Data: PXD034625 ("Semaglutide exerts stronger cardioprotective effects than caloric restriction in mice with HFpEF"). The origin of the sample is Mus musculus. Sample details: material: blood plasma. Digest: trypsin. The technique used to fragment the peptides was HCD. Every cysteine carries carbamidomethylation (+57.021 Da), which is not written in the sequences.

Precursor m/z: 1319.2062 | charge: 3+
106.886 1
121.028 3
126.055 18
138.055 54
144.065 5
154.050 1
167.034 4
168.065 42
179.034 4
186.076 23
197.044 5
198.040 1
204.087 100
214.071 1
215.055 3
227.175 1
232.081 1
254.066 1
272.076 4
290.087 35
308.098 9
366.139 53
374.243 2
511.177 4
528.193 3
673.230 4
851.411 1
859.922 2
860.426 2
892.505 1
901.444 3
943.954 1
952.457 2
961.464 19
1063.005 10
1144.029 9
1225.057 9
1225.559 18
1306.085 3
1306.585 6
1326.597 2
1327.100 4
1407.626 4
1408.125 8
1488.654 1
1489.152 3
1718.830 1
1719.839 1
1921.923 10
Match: LLFVGPQHAGN[+2236.7623]YSCR 90%
Modified residues: an N-glycan of composition HexNAc4Hex5NeuGc2 on N11; Calculated mass: 3954.5981 Da; Precursor error: -0.3 ppm; Bonds covered: 3 of 14; Precursor neutral mass: 3954.597 Da; Residues whose order the peaks leave open: V4-H8, A9-R15
Interpreted peaks: 138.055 = HexNAc fragment oxonium | 144.065 = HexNAc fragment oxonium | 168.065 = HexNAc-2H2O oxonium | 186.076 = HexNAc-H2O oxonium | 204.087 = HexNAc oxonium | 227.175 = b2 | 290.087 = NeuGc-H2O oxonium | 308.098 = NeuGc oxonium | 366.139 = HexHexNAc oxonium | 374.243 = b3 | 528.193 = Hex2HexNAc oxonium | 859.922 = Y0 2+ | 860.426 = Y0 2+ isotope | 892.505 = b8 | 961.464 = Y1 2+ | 1063.005 = Y2 2+ | 1144.029 = Y3 2+ | 1225.057 = Y4 2+ | 1225.559 = Y4 2+ isotope | 1306.085 = Y5 2+ | 1306.585 = Y5 2+ isotope | 1718.830 = Y0 | 1719.839 = Y0 isotope | 1921.923 = Y1